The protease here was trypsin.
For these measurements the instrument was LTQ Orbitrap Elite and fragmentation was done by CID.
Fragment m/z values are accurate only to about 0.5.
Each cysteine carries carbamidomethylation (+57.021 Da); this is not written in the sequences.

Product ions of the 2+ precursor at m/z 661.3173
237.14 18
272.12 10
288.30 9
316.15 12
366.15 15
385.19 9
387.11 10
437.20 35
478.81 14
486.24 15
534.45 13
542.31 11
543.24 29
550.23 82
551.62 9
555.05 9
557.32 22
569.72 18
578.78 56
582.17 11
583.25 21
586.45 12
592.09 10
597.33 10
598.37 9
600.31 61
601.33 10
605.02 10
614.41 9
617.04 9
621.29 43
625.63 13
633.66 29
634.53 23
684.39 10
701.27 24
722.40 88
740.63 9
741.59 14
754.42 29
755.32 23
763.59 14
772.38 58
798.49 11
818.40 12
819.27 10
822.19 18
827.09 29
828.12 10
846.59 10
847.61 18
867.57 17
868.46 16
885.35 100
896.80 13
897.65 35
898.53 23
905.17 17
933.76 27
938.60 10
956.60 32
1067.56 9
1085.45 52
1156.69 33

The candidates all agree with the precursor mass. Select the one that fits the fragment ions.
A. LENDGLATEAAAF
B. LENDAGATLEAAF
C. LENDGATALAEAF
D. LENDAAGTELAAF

C, LENDGATALAEAF.

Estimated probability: 0.99
Fragment assignments: 237.14 (y2+) | 366.15 (y3+) | 437.20 (y4+) | 550.23 (y5+) | 582.17 (b6-H2O+) | 583.25 (b6-NH3+) | 600.31 (b6+) | 601.33 (b6+ isotope) | 621.29 (y6+) | 701.27 (b7+) | 722.40 (y7+) | 754.42 (b8-H2O+) | 772.38 (b8+) | 885.35 (b9+) | 956.60 (b10+) | 1067.56 (b11-H2O+) | 1085.45 (b11+) | 1156.69 (b12+)